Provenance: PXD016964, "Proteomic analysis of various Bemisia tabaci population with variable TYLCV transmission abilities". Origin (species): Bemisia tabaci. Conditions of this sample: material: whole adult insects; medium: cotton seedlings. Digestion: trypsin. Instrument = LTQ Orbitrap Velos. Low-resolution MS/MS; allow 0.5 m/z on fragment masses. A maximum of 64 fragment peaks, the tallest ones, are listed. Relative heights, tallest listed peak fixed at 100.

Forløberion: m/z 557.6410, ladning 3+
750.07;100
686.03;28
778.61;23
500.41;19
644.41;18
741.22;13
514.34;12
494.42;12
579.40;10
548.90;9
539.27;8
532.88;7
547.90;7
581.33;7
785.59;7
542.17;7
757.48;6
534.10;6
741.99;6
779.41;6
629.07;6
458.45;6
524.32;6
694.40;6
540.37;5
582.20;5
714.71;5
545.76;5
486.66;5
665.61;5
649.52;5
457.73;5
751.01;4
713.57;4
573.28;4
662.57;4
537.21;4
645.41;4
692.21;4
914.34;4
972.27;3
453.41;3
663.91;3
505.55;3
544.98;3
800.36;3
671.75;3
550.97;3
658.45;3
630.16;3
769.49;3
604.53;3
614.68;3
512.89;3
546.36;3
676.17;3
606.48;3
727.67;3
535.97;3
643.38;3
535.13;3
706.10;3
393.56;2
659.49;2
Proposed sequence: TAQNVRDEIADIVVK (very high)
Theoretical neutral mass: 1669.8999 Da | Precursor error: +0.8 ppm | Intensity explained: 44% | Backbone bonds with an ion: 5 of 14 | Source protein: Glycine--tRNA ligase (BEMITA_LOCUS8163, A0A9P0A996) | Neutral mass: 1669.901 Da
Peak identities:
750.07;100 = y13^2+
686.03;28 = y12^2+
778.61;23 = ?
500.41;19 = y13^3+
644.41;18 = y6
741.22;13 = y13-H2O^2+
514.34;12 = b5 or b9^2+
494.42;12 = ?
579.40;10 = y10^2+
548.90;9 = ?
539.27;8 = ?
532.88;7 = ?
547.90;7 = ?
581.33;7 = ?
785.59;7 = ?
542.17;7 = ?
757.48;6 = ?
534.10;6 = ?
741.99;6 = ?
779.41;6 = ?
629.07;6 = ?
458.45;6 = y4
524.32;6 = ?
694.40;6 = ?
540.37;5 = ?
582.20;5 = ?
714.71;5 = ?
545.76;5 = ?
486.66;5 = ?
665.61;5 = ?
649.52;5 = ?
457.73;5 = ?
751.01;4 = ?
713.57;4 = ?
573.28;4 = ?
662.57;4 = ?
537.21;4 = ?
645.41;4 = y6 M+1
692.21;4 = ?
914.34;4 = ?
972.27;3 = ?
453.41;3 = ?
663.91;3 = ?
505.55;3 = ?
544.98;3 = ?
800.36;3 = ?
671.75;3 = ?
550.97;3 = ?
658.45;3 = ?
630.16;3 = ?
769.49;3 = ?
604.53;3 = ?
614.68;3 = ?
512.89;3 = ?
546.36;3 = ?
676.17;3 = ?
606.48;3 = ?
727.67;3 = ?
535.97;3 = ?
643.38;3 = ?
535.13;3 = ?
706.10;3 = ?
393.56;2 = ?
659.49;2 = ?